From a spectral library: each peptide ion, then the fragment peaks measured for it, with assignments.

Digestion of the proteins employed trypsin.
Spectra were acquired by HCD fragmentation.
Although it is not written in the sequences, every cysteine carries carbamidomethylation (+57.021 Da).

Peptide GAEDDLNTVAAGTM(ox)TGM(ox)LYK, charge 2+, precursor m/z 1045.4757
101.071	20	a2
110.071	19	?
129.066	8	b2
129.102	19	y1-H2O
138.055	27	?
147.113	27	y1
175.119	17	?
197.129	8	?
204.087	17	?
216.098	9	?
228.134	10	?
240.098	8	b3-H2O
244.092	8	?
245.077	7	?
258.109	8	b3
268.166	8	?
286.139	6	?
303.682	27	?
310.175	18	y2
342.092	17	EDD-H2O internal
360.102	9	EDD internal
373.135	19	b4
423.260	7	y3
470.154	22	b5-H2O
488.163	22	b5
555.241	7	?
573.250	19	a6
583.237	10	b6-H2O
601.246	23	b6
602.388	7	?
627.318	9	y5
670.270	19	?
728.362	8	y6
754.687	22	?
781.301	8	?
798.327	7	b8-H2O
799.308	18	b8-NH3
811.398	8	y7-CH4SO
816.340	6	b8
835.357	6	?
869.395	7	?
870.384	7	?
875.396	7	y7
897.393	11	b9-H2O
898.382	9	b9-NH3
905.473	9	?
940.419	6	?
969.473	41	y9-CH4SO
976.515	10	?
1003.531	100	?
1029.514	38	?
1033.465	38	y9
1040.508	48	y10-CH4SO
1104.504	45	y10
1111.544	92	y11-CH4SO
1146.627	7	?
1175.542	68	y11
1210.612	28	y12-CH4SO
1274.610	29	y12
1311.658	25	y13-CH4SO
1375.662	7	y13
1376.668	19	?
1425.699	21	y14-CH4SO
1489.706	9	y14
P(correct): 99%